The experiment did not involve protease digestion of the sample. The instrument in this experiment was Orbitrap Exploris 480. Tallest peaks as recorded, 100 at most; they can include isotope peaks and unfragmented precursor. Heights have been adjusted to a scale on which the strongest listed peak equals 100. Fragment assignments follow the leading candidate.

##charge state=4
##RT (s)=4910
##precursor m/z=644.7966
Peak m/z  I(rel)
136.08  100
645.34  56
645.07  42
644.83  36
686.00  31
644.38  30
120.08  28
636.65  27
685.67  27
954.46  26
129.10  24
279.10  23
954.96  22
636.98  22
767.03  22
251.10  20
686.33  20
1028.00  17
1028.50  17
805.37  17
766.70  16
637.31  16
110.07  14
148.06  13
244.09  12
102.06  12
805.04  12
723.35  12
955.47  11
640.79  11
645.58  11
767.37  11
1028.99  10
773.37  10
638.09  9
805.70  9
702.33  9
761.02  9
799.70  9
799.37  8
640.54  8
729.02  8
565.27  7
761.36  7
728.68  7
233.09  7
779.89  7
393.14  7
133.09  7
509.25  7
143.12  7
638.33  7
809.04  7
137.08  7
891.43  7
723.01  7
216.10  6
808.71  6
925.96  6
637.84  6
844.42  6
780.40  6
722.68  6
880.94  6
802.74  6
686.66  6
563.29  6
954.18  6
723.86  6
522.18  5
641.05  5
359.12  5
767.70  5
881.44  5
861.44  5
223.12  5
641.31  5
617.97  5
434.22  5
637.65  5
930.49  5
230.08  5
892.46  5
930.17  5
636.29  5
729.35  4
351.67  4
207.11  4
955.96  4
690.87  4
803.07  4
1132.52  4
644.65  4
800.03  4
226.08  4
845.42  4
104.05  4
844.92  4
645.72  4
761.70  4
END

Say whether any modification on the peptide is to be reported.
No, none.

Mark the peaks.
148.06	y1
434.22	y4
565.27	y5
702.33	y6
351.67	y6++
773.37	y7
509.25	y9++
1132.52	y10
844.42	y15++
563.29	y15+++
925.96	y16++
954.46	y17++
636.65	y17+++
1028.00	y18++
685.67	y18+++
728.68	y19+++
766.70	y20+++
805.04	y21+++
279.10	b2
393.14	b3
522.18	b4
251.10	a2
640.54	p-NH3++++
216.10	int NE-CO
226.08	int NE-H2O
230.08	int DN
244.09	int NE
359.12	int DNE
102.06	imm(E)
104.05	imm(M)
110.07	imm(H)
120.08	imm(F)
136.08	imm(Y)
137.08	imm(Y) isotope
640.79	p-NH3++++ isotope
686.00	y18+++ isotope
686.33	y18+++ 2nd isotope
686.66	y18+++ 3rd isotope
729.02	y19+++ isotope
729.35	y19+++ 2nd isotope
767.03	y20+++ isotope
767.37	y20+++ 2nd isotope
767.70	y20+++ 3rd isotope
805.37	y21+++ isotope
805.70	y21+++ 2nd isotope
844.92	y15++ isotope
845.42	y15++ 2nd isotope
954.96	y17++ isotope
955.47	y17++ 2nd isotope
955.96	y17++ 3rd isotope
1028.50	y18++ isotope
1028.99	y18++ 2nd isotope

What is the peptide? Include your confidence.
1. YDNEFGYSNRVVDLMAHMASKE - 99%

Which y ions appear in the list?
y1, y4, y5, y6, y7, y9, y10, y15, y16, y17, y18, y19, y20 and y21.

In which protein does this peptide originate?
Glyceraldehyde-3-phosphate dehydrogenase (GAPDH, P04406), residues 314 to 335.